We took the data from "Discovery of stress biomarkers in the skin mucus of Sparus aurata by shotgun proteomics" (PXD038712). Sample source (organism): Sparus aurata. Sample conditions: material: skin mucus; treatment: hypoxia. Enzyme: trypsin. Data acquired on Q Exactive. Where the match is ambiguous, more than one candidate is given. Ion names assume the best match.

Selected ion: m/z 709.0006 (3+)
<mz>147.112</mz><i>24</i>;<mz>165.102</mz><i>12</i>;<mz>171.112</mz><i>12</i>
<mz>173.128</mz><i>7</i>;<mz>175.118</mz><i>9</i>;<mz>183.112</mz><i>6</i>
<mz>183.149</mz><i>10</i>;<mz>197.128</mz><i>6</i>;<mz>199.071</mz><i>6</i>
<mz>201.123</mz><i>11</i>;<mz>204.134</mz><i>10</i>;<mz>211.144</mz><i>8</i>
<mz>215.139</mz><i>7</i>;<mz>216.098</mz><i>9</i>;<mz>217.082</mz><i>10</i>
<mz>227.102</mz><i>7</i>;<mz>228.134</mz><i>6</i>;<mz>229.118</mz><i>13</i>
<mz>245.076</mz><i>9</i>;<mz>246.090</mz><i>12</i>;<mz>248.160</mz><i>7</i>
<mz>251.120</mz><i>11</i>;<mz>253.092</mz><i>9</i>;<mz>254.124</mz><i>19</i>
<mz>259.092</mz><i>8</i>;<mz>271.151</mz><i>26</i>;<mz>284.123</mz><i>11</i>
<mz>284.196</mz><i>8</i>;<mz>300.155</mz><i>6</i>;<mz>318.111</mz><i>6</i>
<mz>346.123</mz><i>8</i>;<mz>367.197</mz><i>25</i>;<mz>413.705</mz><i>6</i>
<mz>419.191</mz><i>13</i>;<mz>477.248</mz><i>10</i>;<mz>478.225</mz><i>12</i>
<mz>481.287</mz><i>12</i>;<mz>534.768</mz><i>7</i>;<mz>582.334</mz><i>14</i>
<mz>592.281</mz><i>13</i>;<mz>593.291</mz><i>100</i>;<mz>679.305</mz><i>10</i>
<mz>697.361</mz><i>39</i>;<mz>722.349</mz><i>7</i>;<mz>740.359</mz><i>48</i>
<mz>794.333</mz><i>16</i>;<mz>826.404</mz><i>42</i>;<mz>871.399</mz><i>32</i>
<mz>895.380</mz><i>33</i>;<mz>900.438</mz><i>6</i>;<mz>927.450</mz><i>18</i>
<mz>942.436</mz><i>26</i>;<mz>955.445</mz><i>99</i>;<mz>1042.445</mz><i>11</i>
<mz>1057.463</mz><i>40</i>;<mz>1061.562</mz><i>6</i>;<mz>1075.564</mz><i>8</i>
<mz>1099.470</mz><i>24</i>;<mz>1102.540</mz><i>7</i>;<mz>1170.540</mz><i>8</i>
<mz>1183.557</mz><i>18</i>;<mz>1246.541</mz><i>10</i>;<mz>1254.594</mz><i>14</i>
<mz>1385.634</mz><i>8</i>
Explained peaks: y5 at 593.291, b8 at 955.445, y6 at 740.359, b7 at 826.404, y9 at 1057.463, b6 at 697.361, y7 at 871.399, y8 at 942.436, b2 at 271.151, y3 at 367.197, y1 at 147.112, b2-17 at 254.124, b10 at 1183.557, a8 at 927.450, b11 at 1254.594, b5 at 582.334, b10^2 at 592.281, int. LD at 229.118, b4 at 481.287, b8^2 at 478.225, int. PEG at 284.123, int. LD-28 at 201.123, int. PL-28 at 183.149, int. TD at 217.082, int. DE at 245.076, int. TDE at 346.123, int. EE at 259.092, b12 at 1385.634, int. PL at 211.144, y10 at 1170.540, int. PE at 227.102, b9^2 at 534.768, y6-18 at 722.349, int. LT at 215.139, b7^2 at 413.705, int. LT-18 at 197.128, int. TD-18 at 199.071, int. DAM at 318.111, int. LDA at 300.155
Peptide call: NRPLTDEELDAMFPEGYK (99%)
Mods: none
Monoisotopic mass: 2123.9834 Da
Precursor error: -1.6 ppm
Backbone bonds with an ion: 13 of 17
From protein: Splicing factor 3B subunit 1 (SF3B1, A0A671YK81)
Protein's organism: Sparus aurata
Precursor neutral mass: 2123.980 Da